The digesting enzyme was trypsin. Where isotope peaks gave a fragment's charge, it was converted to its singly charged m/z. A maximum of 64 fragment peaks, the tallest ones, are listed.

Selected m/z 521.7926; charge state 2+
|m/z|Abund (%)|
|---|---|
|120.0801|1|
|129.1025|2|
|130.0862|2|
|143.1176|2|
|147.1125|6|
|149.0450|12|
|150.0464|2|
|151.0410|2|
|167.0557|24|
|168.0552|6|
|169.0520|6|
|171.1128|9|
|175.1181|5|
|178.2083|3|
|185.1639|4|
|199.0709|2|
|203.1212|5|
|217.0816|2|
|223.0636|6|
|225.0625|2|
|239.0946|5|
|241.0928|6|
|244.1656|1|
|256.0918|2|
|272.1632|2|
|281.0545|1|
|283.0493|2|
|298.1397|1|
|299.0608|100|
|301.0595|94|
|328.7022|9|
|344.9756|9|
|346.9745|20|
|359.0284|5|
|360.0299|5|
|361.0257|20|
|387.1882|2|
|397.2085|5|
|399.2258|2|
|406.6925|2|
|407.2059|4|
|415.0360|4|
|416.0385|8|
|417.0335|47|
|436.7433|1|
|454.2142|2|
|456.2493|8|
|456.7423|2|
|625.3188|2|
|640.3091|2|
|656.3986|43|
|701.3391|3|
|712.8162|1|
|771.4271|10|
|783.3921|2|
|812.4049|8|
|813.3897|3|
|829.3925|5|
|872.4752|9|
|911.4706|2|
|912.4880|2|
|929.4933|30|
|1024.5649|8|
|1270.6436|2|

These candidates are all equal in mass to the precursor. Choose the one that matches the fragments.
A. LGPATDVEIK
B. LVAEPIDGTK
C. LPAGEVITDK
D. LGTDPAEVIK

Candidate D. Compare the matched b and y ions: 6 for A, 2 for B, 2 for C and 11 for D.

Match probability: 99%
Labelled peaks: 129.1025 is y1-H2O, 130.0862 is y1-NH3, 143.1176 is a2, 147.1125 is y1, 171.1128 is b2, 244.1656 is a3, 272.1632 is b3, 298.1397 is internal PAE, 328.7022 is y6++, 387.1882 is b4, 397.2085 is internal PAEV, 436.7433 is y8++, 456.2493 is y9-H2O++, 456.7423 is y9-NH3++, 656.3986 is y6, 771.4271 is y7, 783.3921 is b8, 872.4752 is y8, 911.4706 is y9-H2O, 929.4933 is y9